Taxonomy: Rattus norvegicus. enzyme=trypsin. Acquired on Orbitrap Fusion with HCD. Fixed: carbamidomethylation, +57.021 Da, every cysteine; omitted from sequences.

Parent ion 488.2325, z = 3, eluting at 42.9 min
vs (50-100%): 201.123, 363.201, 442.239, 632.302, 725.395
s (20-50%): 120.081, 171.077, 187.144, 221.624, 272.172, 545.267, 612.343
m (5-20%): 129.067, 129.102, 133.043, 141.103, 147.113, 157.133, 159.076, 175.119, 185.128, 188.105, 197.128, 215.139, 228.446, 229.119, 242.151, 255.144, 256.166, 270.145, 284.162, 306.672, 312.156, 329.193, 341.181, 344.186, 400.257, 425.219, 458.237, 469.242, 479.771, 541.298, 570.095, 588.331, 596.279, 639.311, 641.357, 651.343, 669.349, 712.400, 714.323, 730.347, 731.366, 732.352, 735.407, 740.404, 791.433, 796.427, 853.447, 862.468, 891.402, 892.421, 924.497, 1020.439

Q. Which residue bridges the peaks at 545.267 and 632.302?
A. The residue matching the gap of 87.035 is serine (S), residue mass 87.032.

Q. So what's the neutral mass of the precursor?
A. The m/z less the proton mass (1.00728), all multiplied by 3, is 1461.676 Da.

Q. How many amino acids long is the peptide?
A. The peptide has 13 residues.

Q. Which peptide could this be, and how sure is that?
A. DITLECVSSGEPR - very strong

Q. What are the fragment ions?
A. 133.043 -> immonium C(cam); 175.119 -> y1; 201.123 -> a2; 229.119 -> b2; 255.144 -> y2-NH3; 272.172 -> y2; 312.156 -> b3-H2O; 458.237 -> y4; 545.267 -> y5; 632.302 -> y6; 731.366 -> y7; 891.402 -> y8; 1020.439 -> y9

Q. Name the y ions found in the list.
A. y1, y2, y4, y5, y6, y7, y8 and y9.